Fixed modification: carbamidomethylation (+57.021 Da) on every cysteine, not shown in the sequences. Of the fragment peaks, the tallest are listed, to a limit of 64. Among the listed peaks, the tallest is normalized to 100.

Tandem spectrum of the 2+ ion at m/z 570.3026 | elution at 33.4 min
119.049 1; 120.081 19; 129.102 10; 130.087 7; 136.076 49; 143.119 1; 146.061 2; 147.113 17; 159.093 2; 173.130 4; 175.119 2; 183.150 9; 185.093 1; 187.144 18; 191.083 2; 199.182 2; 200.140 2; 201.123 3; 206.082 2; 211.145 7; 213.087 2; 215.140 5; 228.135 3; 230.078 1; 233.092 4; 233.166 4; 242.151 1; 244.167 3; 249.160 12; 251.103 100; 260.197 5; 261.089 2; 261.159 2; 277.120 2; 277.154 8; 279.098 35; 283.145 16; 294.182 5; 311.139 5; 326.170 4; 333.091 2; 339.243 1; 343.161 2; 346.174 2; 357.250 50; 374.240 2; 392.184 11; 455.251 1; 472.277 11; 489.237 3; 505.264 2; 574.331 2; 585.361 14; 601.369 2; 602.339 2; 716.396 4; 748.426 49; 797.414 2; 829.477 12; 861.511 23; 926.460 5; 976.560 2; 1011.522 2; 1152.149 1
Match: DYIYLDPIK (0.99)
PTMs: none
Theoretical neutral mass: 1138.5910 Da
Intensity explained: 74%
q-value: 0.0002
Precursor neutral mass: 1138.591 Da
Order not fixed by the main ion series: D1-Y2
Peaks accounted for: {"147.113": "y1", "260.197": "y2", "357.250": "y3", "472.277": "y4", "585.361": "y5", "748.426": "y6", "861.511": "y7", "279.098": "b2", "392.184": "b3", "129.102": "y1-H2O", "130.087": "y1-NH3", "339.243": "y3-H2O", "455.251": "y4-NH3", "261.089": "b2-H2O", "251.103": "a2", "183.150": "int. PI-CO", "185.093": "int. DP-CO", "211.145": "int. PI", "213.087": "int. DP", "249.160": "int. YI-CO", "277.154": "int. YI", "326.170": "int. LDP", "489.237": "int. YLDP", "505.264": "int. IYLD", "136.076": "immonium Y"}

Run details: Conditions of this sample: organism: Plasmodium falciparum; strain: NF54; extract: streptavidin pull-down of biotinylated proteins; method: nanoLC-MS/MS Orbitrap Exploris 480 DDA positive mode. The protease used was trypsin. Fragmentation technique: HCD.